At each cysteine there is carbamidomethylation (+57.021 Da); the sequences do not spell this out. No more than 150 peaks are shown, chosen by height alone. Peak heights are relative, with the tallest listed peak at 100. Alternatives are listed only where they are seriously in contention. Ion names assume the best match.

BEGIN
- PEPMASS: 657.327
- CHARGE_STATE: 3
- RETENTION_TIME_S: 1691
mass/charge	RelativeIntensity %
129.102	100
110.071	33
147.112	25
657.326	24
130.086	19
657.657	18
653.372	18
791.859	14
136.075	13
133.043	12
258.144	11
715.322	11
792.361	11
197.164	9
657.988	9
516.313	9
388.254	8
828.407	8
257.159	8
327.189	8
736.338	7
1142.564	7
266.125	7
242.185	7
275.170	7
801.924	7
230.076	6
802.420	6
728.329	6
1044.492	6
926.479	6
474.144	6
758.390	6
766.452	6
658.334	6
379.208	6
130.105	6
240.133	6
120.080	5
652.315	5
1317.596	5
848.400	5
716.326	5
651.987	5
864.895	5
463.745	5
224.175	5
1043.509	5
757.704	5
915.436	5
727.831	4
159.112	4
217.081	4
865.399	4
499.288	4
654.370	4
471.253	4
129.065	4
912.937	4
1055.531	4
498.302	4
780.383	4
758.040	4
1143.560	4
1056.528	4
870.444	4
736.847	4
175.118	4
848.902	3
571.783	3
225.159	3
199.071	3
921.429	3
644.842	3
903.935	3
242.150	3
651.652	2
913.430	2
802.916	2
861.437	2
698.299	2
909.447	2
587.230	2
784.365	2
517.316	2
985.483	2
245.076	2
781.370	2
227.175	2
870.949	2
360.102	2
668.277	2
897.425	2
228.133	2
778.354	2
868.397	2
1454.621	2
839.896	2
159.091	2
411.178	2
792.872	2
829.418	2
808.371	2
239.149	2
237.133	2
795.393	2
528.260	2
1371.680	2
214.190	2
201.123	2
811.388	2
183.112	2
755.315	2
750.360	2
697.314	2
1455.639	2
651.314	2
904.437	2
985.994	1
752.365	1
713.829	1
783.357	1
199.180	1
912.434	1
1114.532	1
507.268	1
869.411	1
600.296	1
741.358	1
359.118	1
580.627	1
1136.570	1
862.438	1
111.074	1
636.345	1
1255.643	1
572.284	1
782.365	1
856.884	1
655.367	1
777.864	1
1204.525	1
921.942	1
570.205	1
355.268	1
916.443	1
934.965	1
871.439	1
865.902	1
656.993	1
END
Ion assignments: 110.071 (immonium H); 111.074 (immonium H iso1); 129.102 (y1-H2O); 130.086 (y1-NH3); 130.105 (y1-H2O iso1); 133.043 (immonium C(cam)); 147.112 (y1); 183.112 (int. LS-H2O); 199.071 (int. SE-H2O); 201.123 (int. LS); 214.190 (a2); 217.081 (int. SE); 224.175 (b2-H2O); 225.159 (b2-NH3); 228.133 (int. LN); 230.076 (int. ND); 242.150 (int. QI); 242.185 (b2); 245.076 (int. DE); 257.159 (y2-H2O); 258.144 (y2-NH3); 266.125 (int. HQ); 275.170 (y2); 327.189 (y5 2+); 359.118 (int. NDE); 360.102 (int. DED); 379.208 (int. LHQ); 388.254 (y3); 411.178 (int. CLH); 463.745 (y7 2+); 471.253 (b4); 474.144 (int. NDED); 498.302 (y4-H2O); 499.288 (y4-NH3); 507.268 (int. HQIQ); 516.313 (y4); 517.316 (y4 iso1); 571.783 (y9 2+); 572.284 (y9 2+ iso1); 600.296 (b5); 636.345 (y5-NH3); 651.314 (p-H2O 3+); 651.652 (p-NH3 3+); 653.372 (y5); 654.370 (y5 iso1); 655.367 (y5 iso2); 657.326 (p 3+); 657.657 (p 3+ iso1); 657.988 (p 3+ iso2); 697.314 (b6-H2O); 698.299 (b6-NH3); 715.322 (b6); 716.326 (b6 iso1); 727.831 (b12 2+); 728.329 (b12 2+ iso1); 741.358 (y12-H2O 2+); 750.360 (y12 2+); 766.452 (y6); 791.859 (b13 2+); 792.361 (b13 2+ iso1); 811.388 (b7-NH3); 828.407 (b7); 839.896 (b14-NH3 2+); 848.400 (b14 2+); 848.902 (b14 2+ iso1); 864.895 (y14 2+); 865.399 (y14 2+ iso1); 865.902 (y14 2+ iso2); 897.425 (b8-H2O); 909.447 (y7-NH3); 912.434 (b15 2+); 915.436 (b8); 916.443 (b8 iso1); 921.429 (y15 2+); 926.479 (y7); 985.483 (p 2+); 1044.492 (b9); 1055.531 (y8); 1056.528 (y8 iso1); 1142.564 (y9); 1143.560 (y9 iso1); 1255.643 (y10); 1317.596 (b11)
Peptide matches: {"KLNDEDLSECLHQIQK": "99%"}
Cleavages seen: 14 of 15
Source protein: Cubilin (CUBN, O60494)
Protein's organism: Homo sapiens
Precursor neutral mass: 1968.959 Da

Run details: The biological source of the sample is Homo sapiens. Sample conditions: material: urine; clinical group: healthy; extract: protein fraction (ultrafiltration retentate, digested); fraction: fraction 7-9; method: LC-MS/MS, Q Exactive. The fragments were produced by HCD.